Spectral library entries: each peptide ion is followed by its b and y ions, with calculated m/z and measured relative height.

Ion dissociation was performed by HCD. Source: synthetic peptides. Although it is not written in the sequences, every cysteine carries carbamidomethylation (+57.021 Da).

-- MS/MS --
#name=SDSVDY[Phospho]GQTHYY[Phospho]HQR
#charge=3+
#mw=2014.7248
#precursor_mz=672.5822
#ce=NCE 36
    m/z (Th)           RA          ion
    175.1190           40           y1
    203.0663          100           b2
    290.0983           35           b3
    303.1775           34           y2
    342.1367           10        y4 2+
    440.2365           37           y3
    492.1978           17        y6 2+
    542.7216           23        y7 2+
    635.2617           37        y9 2+
    667.2402            3       b11 2+
    756.7765           70       y10 2+
    814.2900           84       y11 2+
    846.3294           52           y5
    863.8242           19       y12 2+
    907.3402           19       y13 2+
    983.3884           47           y6
   1084.4360           34           y7
   1269.5161            4           y9

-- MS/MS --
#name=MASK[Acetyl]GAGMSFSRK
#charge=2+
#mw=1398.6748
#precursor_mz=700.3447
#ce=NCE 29
    m/z (Th)           RA          ion
    147.1128            9           y1
    203.0849           17           b2
    290.1169            3           b3
    303.2139            3           y2
    390.2459            9           y3
    470.7371            3        y9 2+
    537.3143            8           y4
    555.7899           28       y10 2+
    599.3058           82       y11 2+
    624.3464           20           y5
    634.8244           48       y12 2+
    755.3868           11           y6
    812.4083           52           y7
    883.4454           26           y8
    940.4669          100           y9
   1110.5724           11          y10
   1197.6045           27          y11
   1268.6416            5          y12

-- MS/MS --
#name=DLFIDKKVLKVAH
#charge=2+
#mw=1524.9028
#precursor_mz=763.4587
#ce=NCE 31
    m/z (Th)           RA          ion
    156.0768          100           y1
    227.1139           45           y2
    229.1183           36           b2
    326.1823           16           y3
    376.1867           52           b3
    454.2773           11           y4
    461.8135            6        y8 2+
    489.2708            5           b4
    519.3269            6        y9 2+
    567.3613           12           y5
    575.8690           14       y10 2+
    600.8712            3       b10 2+
    604.2977            5           b5
    649.4032           21       y11 2+
    650.4054            5       b11 2+
    666.4297           10           y6
    685.9240           19       b12 2+
    705.9452           14       y12 2+
    794.5247           16           y7
    860.4876           10           b7
    922.6196           14           y8
    959.5560           13           b8
   1037.6466           21           y9
   1072.6401           12           b9
   1150.7307            8          y10
   1200.7351            4          b10
   1297.7991            3          y11
   1299.8035           15          b11
   1370.8406           25          b12

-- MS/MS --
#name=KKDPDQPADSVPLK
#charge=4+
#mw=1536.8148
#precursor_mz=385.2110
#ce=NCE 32
    m/z (Th)           RA          ion
    129.1022           28        b2 2+
    147.1128           41           y1
    179.1284           25        y3 2+
    257.1972            3           b2
    260.1969           33           y2
    292.6556            3        b5 2+
    356.6848           10        b6 2+
    357.2496          100           y3
    372.2242            8           b3
    405.2112            9        b7 2+
    440.7298           10        b8 2+
    456.3181            2           y4
    469.2769            1           b4
    498.2433           17        b9 2+
    541.7593            8       b10 2+
    543.3501            2           y5
    584.3038            7           b5
    658.3770            3           y6
    712.3624           19           b6
    880.4523            3           b8
    995.4792            2           b9

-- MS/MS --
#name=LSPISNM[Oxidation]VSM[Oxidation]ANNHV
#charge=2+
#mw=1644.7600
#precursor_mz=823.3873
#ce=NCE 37
    m/z (Th)           RA          ion
    201.1234           32           b2
    255.1452           92           y2
    298.1761          100           b3
    369.1881           39           y3
    411.2602            6           b4
    483.2310           47           y4
    554.2681           64           y5
    701.3035           21           y6
    723.3292            7       y13 2+
    788.3356           93           y7
    887.4040           44           y8
   1034.4393           14           y9
   1148.4823            9          y10
   1235.5143           30          y11

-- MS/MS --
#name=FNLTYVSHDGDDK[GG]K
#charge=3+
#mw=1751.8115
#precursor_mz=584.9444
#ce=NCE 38
    m/z (Th)           RA          ion
    147.1128           23           y1
    262.1186          100           b2
    375.2027            6           b3
    389.2507           86           y2
    464.7096           34        y7 2+
    476.2504            2           b4
    504.2776           22           y3
    508.2256           35        y8 2+
    557.7598           17        y9 2+
    619.3046           12           y4
    639.2914           15       y10 2+
    676.3260           49           y5
    689.8153           11       y11 2+
    738.3821            3           b6
    746.3574            4       y12 2+
    791.3530           55           y6
    928.4119           29           y7
   1015.4439           54           y8
   1114.5123           20           y9
   1277.5757            7          y10
   1378.6233            3          y11

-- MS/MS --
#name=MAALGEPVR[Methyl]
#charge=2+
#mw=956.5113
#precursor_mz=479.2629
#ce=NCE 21
    m/z (Th)           RA          ion
    189.1346            2           y1
    203.0849           35           b2
    274.1220           55           b3
    342.7056            5        y6 2+
    378.2242           12        y7 2+
    385.2558           19           y3
    387.2061           20           b4
    413.7427            4        y8 2+
    444.2275            3           b5
    514.2984           11           y4
    571.3198          100           y5
    573.2701            5           b6
    684.4039           33           y6
    755.4410           50           y7
    826.4781           15           y8

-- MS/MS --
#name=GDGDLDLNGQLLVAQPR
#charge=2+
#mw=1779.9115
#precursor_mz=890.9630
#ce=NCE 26
    m/z (Th)           RA          ion
    173.0557            4           b2
    175.1190            2           y1
    230.0771            4           b3
    272.1717           72           y2
    345.1041           53           b4
    400.2303           45           y3
    458.1881           12           b5
    471.2674           90           y4
    570.3358           68           y5
    573.2151           28           b6
    683.4199           49           y6
    686.2991           13           b7
    718.9146            4       y13 2+
    796.5040           41           y7
    800.3421           10           b8
    804.9388            3       y15 2+
    857.3635            5           b9
    924.5625           17           y8
    981.5840           87           y9
    985.4221            6          b10
   1095.6270          100          y10
   1098.5062           13          b11
   1208.7109           41          y11
   1211.5902           10          b12
   1310.6587           13          b13
   1323.7379           62          y12
   1381.6958            7          b14
   1436.8220           13          y13
   1509.7544            6          b15

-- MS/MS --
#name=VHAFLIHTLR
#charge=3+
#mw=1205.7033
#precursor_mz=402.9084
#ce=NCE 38
    m/z (Th)           RA          ion
    175.1190           70           y1
    237.1346           60           b2
    263.6584           50        y4 2+
    288.2030           20           y2
    308.1717           38           b3
    320.2005            8        y5 2+
    376.7425            5        y6 2+
    389.2507           90           y3
    450.2767            2        y7 2+
    455.2401           12           b4
    526.3096          100           y4
    568.3242            8           b5
    639.3937           40           y5
    752.4777           25           y6
    899.5461            8           y7
    970.5833            5           y8

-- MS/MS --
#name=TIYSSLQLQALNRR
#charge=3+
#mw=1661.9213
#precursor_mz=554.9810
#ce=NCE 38
    m/z (Th)           RA          ion
    175.1190           10           y1
    215.1390           11           b2
    435.7670            2        y7 2+
    499.7963            4        y8 2+
    556.3384            5        y9 2+
    599.8544           12       y10 2+
    629.3842            3           y5
    643.3704           31       y11 2+
    724.9020          100       y12 2+
    757.4427            3           y6
    781.4441            2       y13 2+
    870.5268            3           y7

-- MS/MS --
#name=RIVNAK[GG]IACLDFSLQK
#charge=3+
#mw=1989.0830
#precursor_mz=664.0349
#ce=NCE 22
    m/z (Th)           RA          ion
    147.1128           18           y1
    270.1924            5           b2
    275.1714           10           y2
    369.2609           20           b3
    388.2554            6           y3
    398.7430           43        b6 2+
    455.2851           61        b7 2+
    475.2875           13           y4
    483.3038           15           b4
    490.8036           69        b8 2+
    505.7524           19        y8 2+
    541.2710           17        y9 2+
    554.3409           40           b5
    570.8190           39        b9 2+
    597.8130           11       y10 2+
    622.3559           30           y5
    627.3610           36       b10 2+
    684.8745           27       b11 2+
    718.8820           11       y11 2+
    737.3828           62           y6
    754.4005            7       y12 2+
    758.4086           14       b12 2+
    796.4788           36           b6
    801.9247           11       b13 2+
    811.4219            6       y13 2+
    850.4669           46           y7
    858.4667           17       b14 2+
    909.5629           19           b7
    922.4960           19       b15 2+
    980.6000           12           b8
   1010.4976           86           y8
   1081.5347          100           y9
   1194.6188           28          y10